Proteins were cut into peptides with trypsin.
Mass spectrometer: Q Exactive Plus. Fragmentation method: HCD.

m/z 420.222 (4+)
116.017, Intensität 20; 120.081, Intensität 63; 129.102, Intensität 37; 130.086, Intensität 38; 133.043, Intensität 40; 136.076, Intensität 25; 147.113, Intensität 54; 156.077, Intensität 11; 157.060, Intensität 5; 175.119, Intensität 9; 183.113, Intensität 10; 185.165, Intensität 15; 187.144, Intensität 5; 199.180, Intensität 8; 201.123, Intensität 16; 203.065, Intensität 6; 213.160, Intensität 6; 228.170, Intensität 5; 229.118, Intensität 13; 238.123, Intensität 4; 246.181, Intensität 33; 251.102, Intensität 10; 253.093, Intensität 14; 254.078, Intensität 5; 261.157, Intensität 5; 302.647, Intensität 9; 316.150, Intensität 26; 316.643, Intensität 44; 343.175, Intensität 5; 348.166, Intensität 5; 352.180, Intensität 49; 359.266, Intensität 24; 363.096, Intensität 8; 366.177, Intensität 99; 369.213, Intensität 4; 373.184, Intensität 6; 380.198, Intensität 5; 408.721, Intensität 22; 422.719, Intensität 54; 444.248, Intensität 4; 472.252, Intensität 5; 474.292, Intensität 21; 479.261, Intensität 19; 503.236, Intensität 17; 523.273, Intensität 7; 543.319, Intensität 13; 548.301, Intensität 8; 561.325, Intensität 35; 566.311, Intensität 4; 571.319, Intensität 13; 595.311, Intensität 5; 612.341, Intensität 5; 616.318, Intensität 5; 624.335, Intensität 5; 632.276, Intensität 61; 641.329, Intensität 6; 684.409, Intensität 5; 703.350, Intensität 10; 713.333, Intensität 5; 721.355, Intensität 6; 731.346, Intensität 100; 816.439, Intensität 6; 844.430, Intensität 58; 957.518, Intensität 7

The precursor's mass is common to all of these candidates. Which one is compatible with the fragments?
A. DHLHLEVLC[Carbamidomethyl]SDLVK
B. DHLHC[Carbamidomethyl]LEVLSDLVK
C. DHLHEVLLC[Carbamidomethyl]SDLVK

C fits best.

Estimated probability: 0.99
Fragment ions: 129.102 (y1-18); 130.086 (y1-17); 133.043 (C(cam) immonium); 147.113 (y1); 185.165 (internal VL-28); 201.123 (internal EV-28); 203.065 (internal SD); 213.160 (internal VL); 228.170 (y2-18); 229.118 (internal EV); 246.181 (y2); 253.093 (b2); 316.150 (internal SDL); 316.643 (b5^2+); 348.166 (b3-18); 352.180 (y6-18^2+); 359.266 (y3); 363.096 (internal C[Carbamidomethyl]SD); 366.177 (b3); 373.184 (b9^3+); 408.721 (y7-18^2+); 422.719 (b7^2+); 474.292 (y4); 479.261 (b8^2+); 503.236 (b4); 543.319 (y5-18); 561.325 (y5); 632.276 (b5); 703.350 (y6-18); 713.333 (b6-18); 721.355 (y6); 731.346 (b6); 816.439 (a7); 844.430 (b7); 957.518 (b8)